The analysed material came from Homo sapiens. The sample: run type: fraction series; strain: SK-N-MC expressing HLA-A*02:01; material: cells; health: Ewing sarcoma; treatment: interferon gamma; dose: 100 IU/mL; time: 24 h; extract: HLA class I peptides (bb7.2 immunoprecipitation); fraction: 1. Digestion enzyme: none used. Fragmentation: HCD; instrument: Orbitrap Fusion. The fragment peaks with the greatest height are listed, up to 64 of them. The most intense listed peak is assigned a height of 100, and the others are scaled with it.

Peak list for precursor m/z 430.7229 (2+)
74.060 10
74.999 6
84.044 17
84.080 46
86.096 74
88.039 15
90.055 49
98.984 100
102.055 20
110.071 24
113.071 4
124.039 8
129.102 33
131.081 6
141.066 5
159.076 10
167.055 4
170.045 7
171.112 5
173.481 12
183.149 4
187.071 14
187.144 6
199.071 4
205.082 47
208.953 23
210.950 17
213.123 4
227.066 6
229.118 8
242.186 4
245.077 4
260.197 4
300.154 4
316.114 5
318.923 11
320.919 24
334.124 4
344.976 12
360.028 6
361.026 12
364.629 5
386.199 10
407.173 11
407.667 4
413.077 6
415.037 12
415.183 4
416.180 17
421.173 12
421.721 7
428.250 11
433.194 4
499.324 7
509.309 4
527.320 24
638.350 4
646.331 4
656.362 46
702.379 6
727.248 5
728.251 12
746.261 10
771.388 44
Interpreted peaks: y(1) = 90.06 | y(2) = 205.08 | y(3) = 334.12 | y(4) = 433.19 | b(2) = 242.19 | b(4) = 428.25 | b(5) = 527.32 | b(6) = 656.36 | b(7) = 771.39 | b(7)(2+) = 386.20 | y(2)-H2O = 187.07 | y(3)-H2O = 316.11 | y(4)-H2O = 415.18 | b(5)-H2O = 509.31 | b(6)-H2O = 638.35 | a(5) = 499.32 | prec-H2O(2+) = 421.72 | internal LGE = 300.15 | immonium E-H2O = 84.04 | immonium K-NH3 = 84.08 | immonium L/I = 86.10 | immonium D = 88.04 | immonium E = 102.06
Sequence: KLGEVEDA
ID confidence: firm
Could also be: none in contention
Molecular formula: C36H61N9O15; Calculated mass: 859.4287 Da; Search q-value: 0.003